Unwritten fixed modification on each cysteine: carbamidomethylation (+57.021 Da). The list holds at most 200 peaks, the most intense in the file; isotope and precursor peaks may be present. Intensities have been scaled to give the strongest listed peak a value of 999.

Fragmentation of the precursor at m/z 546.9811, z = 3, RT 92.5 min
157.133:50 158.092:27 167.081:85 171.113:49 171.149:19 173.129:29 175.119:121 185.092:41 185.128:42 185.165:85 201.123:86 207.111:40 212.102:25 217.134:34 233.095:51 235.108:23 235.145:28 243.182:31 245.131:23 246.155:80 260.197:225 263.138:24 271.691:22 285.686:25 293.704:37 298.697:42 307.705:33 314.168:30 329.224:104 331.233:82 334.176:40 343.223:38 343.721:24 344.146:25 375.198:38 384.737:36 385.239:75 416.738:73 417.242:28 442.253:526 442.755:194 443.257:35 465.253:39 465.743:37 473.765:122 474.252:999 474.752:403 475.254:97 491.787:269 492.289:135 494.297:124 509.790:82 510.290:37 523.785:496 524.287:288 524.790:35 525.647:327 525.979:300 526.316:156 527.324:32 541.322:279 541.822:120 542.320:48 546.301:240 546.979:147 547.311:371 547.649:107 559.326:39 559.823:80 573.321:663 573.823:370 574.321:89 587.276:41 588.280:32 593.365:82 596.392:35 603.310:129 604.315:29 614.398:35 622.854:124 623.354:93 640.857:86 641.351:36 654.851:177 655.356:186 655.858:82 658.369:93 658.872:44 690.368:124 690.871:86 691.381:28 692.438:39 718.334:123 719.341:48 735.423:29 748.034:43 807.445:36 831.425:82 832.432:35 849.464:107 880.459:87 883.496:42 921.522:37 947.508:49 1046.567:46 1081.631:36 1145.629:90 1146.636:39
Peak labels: 260.197 (y2); 331.233 (y3); 494.297 (y4); 593.365 (y5); 692.438 (y6); 343.223 (b6²⁺); 416.738 (b7²⁺); 474.252 (b8²⁺); 1046.567 (b9); 523.785 (b9²⁺); 1145.629 (b10); 573.321 (b10²⁺); 654.851 (b11²⁺); 690.368 (b12²⁺); 883.496 (b8-CH4SO); 465.743 (b8-NH3²⁺); 1081.631 (b10-CH4SO); 525.647 (precursor-CH4SO³⁺); 546.979 (precursor³⁺); 157.133 (internal AL-CO); 173.129 (internal TV-CO); 185.128 (internal AL); 201.123 (internal TV); 207.111 (internal YA-CO); 235.108 (internal YA); 235.145 (internal VY-CO); 263.138 (internal VY); 314.168 (internal DVV); 334.176 (internal VYA); 343.721 (b6²⁺ isotope); 417.242 (b7²⁺ isotope); 474.752 (b8²⁺ isotope); 475.254 (b8²⁺ 2nd isotope); 524.287 (b9²⁺ isotope); 524.790 (b9²⁺ 2nd isotope); 525.979 (precursor-CH4SO³⁺ isotope); 526.316 (precursor-CH4SO³⁺ 2nd isotope); 573.823 (b10²⁺ isotope); 574.321 (b10²⁺ 2nd isotope); 655.356 (b11²⁺ isotope); 655.858 (b11²⁺ 2nd isotope); 690.871 (b12²⁺ isotope); 1146.636 (b10 isotope)
Suggested sequence: RKTVTVM[Oxidation]DVVYALK (confidence 0.99)
Mods: oxidation on M7
Chemical formula: C73H127N19O21S
Monoisotopic mass: 1637.9175 Da
Precursor mass error: +2.4 ppm
Share of listed intensity explained: 55%
Backbone bonds with an ion: 7 of 13
Neutral mass: 1637.921 Da

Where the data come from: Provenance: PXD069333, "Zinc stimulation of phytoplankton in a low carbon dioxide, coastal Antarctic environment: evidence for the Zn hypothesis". The sample: organism: marine phytoplankton community (marine metagenome); material: seawater particulate biomass on GFF filter; setting: coastal Antarctic surface ocean, shipboard incubation; treatment: unamended control. The protease used was trypsin. Instrument = Orbitrap Fusion.